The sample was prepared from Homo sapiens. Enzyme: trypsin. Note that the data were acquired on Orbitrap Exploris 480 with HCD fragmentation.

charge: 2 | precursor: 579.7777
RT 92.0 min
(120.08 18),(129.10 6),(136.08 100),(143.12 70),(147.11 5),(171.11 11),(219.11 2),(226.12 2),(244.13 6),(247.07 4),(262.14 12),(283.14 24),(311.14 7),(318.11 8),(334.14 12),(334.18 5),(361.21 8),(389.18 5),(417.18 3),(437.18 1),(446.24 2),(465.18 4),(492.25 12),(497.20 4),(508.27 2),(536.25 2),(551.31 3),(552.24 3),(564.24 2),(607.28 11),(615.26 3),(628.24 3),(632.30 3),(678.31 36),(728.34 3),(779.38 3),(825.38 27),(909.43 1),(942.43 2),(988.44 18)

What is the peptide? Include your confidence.
GIYFADMVS[+27.9949]K - 90%

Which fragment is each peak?
120.08 immonium F; 129.10 y1-H2O+; 136.08 immonium Y; 143.12 a2+; 147.11 y1+; 171.11 b2+; 219.11 internal FA; 244.13 y2-H2O+; 247.07 internal DM; 262.14 y2+; 283.14 internal YF-CO; 311.14 internal YF; 318.11 internal ADM; 334.14 internal FAD; 334.18 b3+; 361.21 y3+; 417.18 internal ADMV; 465.18 internal FADM; 492.25 y4+; 497.20 internal YFAD; 607.28 y5+; 678.31 y6+; 825.38 y7+; 988.44 y8+

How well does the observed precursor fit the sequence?
Error in ppm: -1.6 (calculated m/z 579.7786).